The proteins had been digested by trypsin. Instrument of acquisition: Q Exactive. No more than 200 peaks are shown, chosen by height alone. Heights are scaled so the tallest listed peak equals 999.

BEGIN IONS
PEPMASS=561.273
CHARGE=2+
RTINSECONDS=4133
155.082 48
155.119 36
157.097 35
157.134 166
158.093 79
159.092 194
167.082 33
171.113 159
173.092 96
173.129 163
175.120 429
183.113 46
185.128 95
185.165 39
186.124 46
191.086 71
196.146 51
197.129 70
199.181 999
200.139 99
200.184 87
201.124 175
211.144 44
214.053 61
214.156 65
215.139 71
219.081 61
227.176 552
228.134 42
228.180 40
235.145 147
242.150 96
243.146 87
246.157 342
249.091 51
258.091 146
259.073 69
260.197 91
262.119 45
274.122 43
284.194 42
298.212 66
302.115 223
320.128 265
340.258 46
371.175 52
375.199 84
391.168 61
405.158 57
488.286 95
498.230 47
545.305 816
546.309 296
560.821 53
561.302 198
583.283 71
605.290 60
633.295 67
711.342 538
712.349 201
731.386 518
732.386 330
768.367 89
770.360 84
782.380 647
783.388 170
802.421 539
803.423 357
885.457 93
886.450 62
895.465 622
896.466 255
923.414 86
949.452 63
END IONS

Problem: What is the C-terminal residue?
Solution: Arginine, R.

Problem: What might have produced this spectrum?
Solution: ATM[+15.9949]AWGLEAR
ID confidence: very strong

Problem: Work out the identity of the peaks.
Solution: 155.08 -> b2-H2O; 158.09 -> y1-NH3; 159.09 -> imm. W; 173.09 -> b2; 175.12 -> y1; 246.16 -> y2; 302.12 -> b3-H2O; 320.13 -> b3; 375.20 -> y3; 391.17 -> b4; 405.16 -> M[+15.9949]AW internal; 488.29 -> y4; 545.31 -> y5; 546.31 -> y5 isotope; 731.39 -> y6; 732.39 -> y6 isotope; 802.42 -> y7; 803.42 -> y7 isotope; 885.46 -> y8-CH4SO; 949.45 -> y8

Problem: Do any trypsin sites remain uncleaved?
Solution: No missed cleavages.

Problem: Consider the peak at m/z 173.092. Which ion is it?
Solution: mz=173.092; ion=b2; description=the first 2 residues (AT), charge 1+